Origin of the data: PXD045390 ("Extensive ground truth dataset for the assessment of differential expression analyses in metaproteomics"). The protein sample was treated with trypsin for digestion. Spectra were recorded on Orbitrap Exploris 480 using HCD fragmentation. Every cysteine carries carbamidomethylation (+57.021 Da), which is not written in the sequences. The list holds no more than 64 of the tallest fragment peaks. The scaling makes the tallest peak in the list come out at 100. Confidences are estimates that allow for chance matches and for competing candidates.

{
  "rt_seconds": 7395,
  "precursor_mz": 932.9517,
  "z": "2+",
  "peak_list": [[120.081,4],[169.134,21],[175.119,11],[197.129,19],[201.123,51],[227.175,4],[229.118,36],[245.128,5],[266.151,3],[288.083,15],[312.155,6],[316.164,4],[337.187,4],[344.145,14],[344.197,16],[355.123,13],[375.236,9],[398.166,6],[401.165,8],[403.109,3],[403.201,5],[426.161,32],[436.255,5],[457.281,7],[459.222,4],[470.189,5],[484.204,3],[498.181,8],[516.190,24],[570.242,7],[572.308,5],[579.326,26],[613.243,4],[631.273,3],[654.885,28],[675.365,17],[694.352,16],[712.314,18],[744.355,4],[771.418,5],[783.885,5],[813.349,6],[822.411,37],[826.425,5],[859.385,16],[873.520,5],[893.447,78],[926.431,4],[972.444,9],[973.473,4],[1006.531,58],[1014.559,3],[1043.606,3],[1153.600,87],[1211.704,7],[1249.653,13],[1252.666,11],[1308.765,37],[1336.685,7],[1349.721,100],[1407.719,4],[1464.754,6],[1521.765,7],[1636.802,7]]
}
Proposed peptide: DLDGDPVFLAQDGFSLR
Chance of being right: 0.90
Modified residues: none
Elemental formula: C83H125N21O28
Theoretical neutral mass: 1863.9003 Da
Cleavages seen: 13 of 16
Order not fixed by the main ion series: D1-L2, G13-F14, S15-L16
Annotated peaks: 175.119 -> y1; 375.236 -> y3; 579.326 -> y5; 694.352 -> y6; 822.411 -> y7; 893.447 -> y8; 1006.531 -> y9; 1153.600 -> y10; 1252.666 -> y11; 1349.721 -> y12; 675.365 -> y12²⁺; 1464.754 -> y13; 1521.765 -> y14; 1636.802 -> y15; 229.118 -> b2; 344.145 -> b3; 401.165 -> b4; 516.190 -> b5; 613.243 -> b6; 712.314 -> b7; 859.385 -> b8; 498.181 -> b5-H2O; 201.123 -> a2; 169.134 -> PV-CO internal; 197.129 -> PV internal; 288.083 -> DGD internal; 312.155 -> DPV internal; 344.197 -> PVF internal; 457.281 -> PVFL internal; 459.222 -> DPVF internal; 120.081 -> imm(F)
Probably co-isolated: ITPFASPLLLGFDAM(+15.99)EK, charge 2, m/z 933.49; its peaks: 813.349 -> y7; 926.431 -> y8; 1249.653 -> y11; 1336.685 -> y12; 1407.719 -> y13